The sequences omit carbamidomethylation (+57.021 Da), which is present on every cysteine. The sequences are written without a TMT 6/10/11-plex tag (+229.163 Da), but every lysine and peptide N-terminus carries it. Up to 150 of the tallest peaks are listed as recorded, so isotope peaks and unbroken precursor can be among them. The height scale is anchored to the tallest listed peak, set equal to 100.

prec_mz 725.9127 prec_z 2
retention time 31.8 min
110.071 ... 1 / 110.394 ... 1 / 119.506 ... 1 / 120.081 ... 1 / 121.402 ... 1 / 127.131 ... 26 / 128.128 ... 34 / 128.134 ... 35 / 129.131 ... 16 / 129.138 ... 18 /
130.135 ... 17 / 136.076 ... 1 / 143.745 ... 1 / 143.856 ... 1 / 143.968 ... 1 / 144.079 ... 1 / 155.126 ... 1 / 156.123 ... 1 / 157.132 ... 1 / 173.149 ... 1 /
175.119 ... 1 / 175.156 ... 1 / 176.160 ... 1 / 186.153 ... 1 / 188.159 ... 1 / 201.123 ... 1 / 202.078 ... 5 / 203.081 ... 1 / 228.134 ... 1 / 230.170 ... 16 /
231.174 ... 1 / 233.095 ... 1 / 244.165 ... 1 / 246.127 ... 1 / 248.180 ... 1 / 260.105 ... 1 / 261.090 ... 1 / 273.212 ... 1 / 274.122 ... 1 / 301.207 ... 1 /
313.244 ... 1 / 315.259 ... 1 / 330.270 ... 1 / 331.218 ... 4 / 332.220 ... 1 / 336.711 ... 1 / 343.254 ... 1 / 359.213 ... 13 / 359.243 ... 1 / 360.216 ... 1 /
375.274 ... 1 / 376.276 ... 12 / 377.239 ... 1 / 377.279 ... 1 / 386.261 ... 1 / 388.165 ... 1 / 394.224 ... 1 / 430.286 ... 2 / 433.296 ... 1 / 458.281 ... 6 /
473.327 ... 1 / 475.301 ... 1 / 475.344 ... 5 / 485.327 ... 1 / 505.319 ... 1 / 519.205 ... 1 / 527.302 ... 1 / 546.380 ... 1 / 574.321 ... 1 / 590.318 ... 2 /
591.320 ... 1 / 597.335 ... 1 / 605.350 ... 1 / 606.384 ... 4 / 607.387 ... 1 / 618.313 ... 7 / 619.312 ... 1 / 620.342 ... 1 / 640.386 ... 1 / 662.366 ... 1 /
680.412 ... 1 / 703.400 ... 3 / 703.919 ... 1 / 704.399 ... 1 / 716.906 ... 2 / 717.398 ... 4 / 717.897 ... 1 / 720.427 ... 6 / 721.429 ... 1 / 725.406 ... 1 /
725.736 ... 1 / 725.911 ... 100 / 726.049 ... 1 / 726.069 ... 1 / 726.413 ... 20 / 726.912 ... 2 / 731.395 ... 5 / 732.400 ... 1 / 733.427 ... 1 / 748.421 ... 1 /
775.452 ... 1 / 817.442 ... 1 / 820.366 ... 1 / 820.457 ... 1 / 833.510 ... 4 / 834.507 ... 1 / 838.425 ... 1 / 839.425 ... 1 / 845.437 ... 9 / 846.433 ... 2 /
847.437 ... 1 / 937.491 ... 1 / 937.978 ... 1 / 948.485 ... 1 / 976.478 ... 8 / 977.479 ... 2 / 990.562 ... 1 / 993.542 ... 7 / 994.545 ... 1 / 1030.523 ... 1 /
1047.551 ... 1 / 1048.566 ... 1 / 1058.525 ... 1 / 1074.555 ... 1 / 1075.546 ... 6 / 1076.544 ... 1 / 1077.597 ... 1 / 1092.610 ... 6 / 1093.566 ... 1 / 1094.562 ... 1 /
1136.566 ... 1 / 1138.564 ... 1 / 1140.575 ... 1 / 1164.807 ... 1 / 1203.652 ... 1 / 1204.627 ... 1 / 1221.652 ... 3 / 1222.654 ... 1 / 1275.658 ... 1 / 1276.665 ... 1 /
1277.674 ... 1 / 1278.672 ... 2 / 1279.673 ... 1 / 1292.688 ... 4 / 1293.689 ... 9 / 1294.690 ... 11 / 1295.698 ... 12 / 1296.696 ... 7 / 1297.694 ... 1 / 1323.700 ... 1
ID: EVCLNMVK
Confidence in the match: 99%
Molecular formula: C57[13C]8H113N13[15N]2O17S2; Share of listed intensity explained: 82%; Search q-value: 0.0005; Neutral mass: 1449.811 Da; Order taken from the database: none
Peak labels:
tag reporter	127.13
tag reporter	128.13
tag reporter	128.13
tag reporter	129.13
tag reporter	129.14
tag reporter	130.14
internal LN	228.13
intact tag	230.17
intact tag 13C	231.17
internal CL-CO	246.13
internal VC	260.11
internal CL	274.12
a1	331.22
a1 13C	332.22
b1	359.21
b1 13C	360.22
y1	376.28
y1 13C	377.28
internal CLN	388.17
a2	430.29
b2	458.28
y2	475.34
internal CLNM	519.21
a3	590.32
a3 13C	591.32
y3	606.38
y3 13C	607.39
b3	618.31
b3 13C	619.31
y4-NH3	703.40
y4-NH3 13C	704.40
p-H2O^2+	716.91
p-NH3^2+	717.40
p-NH3^2+ 13C	717.90
y4	720.43
y4 13C	721.43
p^2+	725.91
p^2+ 13C	726.41
p^2+ 13C2	726.91
b4	731.40
b4 13C	732.40
a5	817.44
y5	833.51
y5 13C	834.51
b5	845.44
b5 13C	846.43
b5 13C2	847.44
a6	948.49
b6	976.48
b6 13C	977.48
y6	993.54
y6 13C	994.55
a7	1047.55
b7-NH3	1058.53
b7	1075.55
b7 13C	1076.54
y7	1092.61

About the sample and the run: This sample is of Chryseobacterium sp. P567 origin. Recorded for this sample: strain: WX1; material: cells; time: 24 h; medium: doxycycline degradation medium. For digestion, trypsin was used. Acquisition: HCD on Orbitrap Exploris 480.